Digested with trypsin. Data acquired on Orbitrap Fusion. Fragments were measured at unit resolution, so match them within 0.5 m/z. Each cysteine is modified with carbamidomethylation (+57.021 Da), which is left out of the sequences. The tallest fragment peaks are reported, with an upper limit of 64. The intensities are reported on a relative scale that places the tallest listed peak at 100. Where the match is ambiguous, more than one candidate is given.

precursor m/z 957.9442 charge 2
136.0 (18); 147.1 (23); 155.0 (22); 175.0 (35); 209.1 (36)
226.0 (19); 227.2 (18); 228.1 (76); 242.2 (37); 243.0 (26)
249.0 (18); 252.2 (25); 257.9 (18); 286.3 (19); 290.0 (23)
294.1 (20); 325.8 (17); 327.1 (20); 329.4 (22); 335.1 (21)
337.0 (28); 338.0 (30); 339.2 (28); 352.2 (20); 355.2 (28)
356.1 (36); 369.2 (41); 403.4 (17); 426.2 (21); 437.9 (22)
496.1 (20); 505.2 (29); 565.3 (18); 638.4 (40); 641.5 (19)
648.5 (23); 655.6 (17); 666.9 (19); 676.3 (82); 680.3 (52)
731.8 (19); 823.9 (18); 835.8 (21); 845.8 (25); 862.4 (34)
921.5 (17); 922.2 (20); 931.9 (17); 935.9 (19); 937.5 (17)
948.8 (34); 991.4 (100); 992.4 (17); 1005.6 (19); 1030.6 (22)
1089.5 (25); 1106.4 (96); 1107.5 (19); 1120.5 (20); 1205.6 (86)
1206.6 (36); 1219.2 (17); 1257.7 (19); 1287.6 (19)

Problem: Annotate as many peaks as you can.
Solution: 175.0 (y1) | 676.3 (y5) | 862.4 (y7) | 991.4 (y8) | 1106.4 (y9) | 1205.6 (y10) | 731.8 (y13++) | 228.1 (b2) | 356.1 (b3) | 948.8 (precursor-H2O++) | 992.4 (y8 iso1) | 1107.5 (y9 iso1) | 1206.6 (y10 iso1)

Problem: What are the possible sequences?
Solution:
#1 LNQPGSIVDEGEHCFGR, almost certain, 99%

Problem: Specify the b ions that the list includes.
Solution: b2 and b3.